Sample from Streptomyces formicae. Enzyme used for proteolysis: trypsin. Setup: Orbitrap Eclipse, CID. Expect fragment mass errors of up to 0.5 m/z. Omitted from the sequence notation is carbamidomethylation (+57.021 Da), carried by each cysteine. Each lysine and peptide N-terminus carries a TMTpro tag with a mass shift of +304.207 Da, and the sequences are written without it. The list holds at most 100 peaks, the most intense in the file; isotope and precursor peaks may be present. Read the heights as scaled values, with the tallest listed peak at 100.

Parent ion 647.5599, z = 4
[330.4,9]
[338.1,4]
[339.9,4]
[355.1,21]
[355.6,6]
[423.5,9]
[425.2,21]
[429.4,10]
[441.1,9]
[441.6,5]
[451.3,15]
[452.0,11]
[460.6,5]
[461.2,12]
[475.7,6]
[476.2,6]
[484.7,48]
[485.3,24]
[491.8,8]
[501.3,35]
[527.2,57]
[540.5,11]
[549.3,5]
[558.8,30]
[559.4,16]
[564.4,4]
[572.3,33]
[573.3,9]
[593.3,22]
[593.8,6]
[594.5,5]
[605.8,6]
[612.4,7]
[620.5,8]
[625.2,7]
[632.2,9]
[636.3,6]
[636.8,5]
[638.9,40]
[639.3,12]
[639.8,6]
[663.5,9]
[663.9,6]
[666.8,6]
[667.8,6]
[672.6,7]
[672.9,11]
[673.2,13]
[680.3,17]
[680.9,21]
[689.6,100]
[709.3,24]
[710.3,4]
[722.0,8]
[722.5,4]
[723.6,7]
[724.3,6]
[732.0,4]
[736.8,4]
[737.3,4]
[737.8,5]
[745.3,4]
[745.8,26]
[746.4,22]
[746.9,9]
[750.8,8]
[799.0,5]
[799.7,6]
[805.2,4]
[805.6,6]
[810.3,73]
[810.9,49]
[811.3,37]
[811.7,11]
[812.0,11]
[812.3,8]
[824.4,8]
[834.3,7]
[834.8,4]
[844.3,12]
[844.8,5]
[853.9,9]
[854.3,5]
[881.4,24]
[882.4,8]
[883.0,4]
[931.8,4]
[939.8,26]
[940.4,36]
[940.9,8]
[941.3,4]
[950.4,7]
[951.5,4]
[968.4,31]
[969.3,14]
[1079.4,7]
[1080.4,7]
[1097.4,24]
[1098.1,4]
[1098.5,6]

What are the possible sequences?
DREQSPVCTLESGDHFSYR
Certainty: high, 99%

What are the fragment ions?
* 338.1 = y2+
* 425.2 = y3+
* 572.3 = y4+
* 709.3 = y5+
* 824.4 = y6+
* 881.4 = y7+
* 968.4 = y8+
* 484.7 = y8++
* 1097.4 = y9+
* 549.3 = y9++
* 605.8 = y10++
* 834.3 = y14++
* 558.8 = b7++
* 638.9 = b8++
* 689.6 = b9++
* 745.8 = b10++
* 810.3 = b11++
* 853.9 = b12++
* 940.4 = b14++
* 672.9 = b15+++
* 950.4 = y8-H2O+
* 680.3 = b9-H2O++
* 573.3 = y4+ iso1
* 710.3 = y5+ iso1
* 969.3 = y8+ iso1

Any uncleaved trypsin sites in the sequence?
missed=1; after R2.

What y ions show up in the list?
y2, y3, y4, y5, y6, y7, y8, y9, y10 and y14.